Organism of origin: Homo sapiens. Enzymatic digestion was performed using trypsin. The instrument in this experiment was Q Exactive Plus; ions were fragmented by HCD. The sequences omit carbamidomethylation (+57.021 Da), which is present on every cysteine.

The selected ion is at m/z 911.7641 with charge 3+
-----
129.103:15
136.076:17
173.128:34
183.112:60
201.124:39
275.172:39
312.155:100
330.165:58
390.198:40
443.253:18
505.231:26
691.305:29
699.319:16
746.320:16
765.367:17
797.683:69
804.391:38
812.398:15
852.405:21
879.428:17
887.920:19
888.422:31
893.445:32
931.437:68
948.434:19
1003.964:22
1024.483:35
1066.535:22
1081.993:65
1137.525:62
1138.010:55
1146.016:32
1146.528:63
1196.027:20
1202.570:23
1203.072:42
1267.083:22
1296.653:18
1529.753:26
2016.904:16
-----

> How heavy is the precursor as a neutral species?
M = (m/z − 1.00728) × 3 = 2732.270 Da.

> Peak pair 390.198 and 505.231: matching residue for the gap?
Taking the difference yields 115.033, in agreement with aspartate (D), residue mass 115.027.

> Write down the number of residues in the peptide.
It contains 25 residues.

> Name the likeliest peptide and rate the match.
VTEIQDWSASSPHSAAYVLWDN(deam)GAK, 99%

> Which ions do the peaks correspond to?
y1-H2O 129.103
imm. Y 136.076
a2 173.128
b2-H2O 183.112
b2 201.124
y3 275.172
b3-H2O 312.155
b3 330.165
y4 390.198
b4 443.253
y5 505.231
y6 691.305
y14²⁺ 765.367
y7 804.391
y16²⁺ 852.405
y17-NH3²⁺ 879.428
y17²⁺ 887.920
y17²⁺ isotope 888.422
y18²⁺ 931.437
y19²⁺ 1024.483
y9 1066.535
y20²⁺ 1081.993
y21-NH3²⁺ 1137.525
y21²⁺ 1146.016
y22²⁺ 1202.570
y22²⁺ isotope 1203.072
y23²⁺ 1267.083
y14 1529.753

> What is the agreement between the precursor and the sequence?
Theory gives m/z 911.7646; the error is then -0.5 ppm.

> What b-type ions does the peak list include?
b2, b3 and b4.

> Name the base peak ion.
m/z 312.155 = b3-H2O; the first 3 residues (VTE), charge 1+ after loss of water.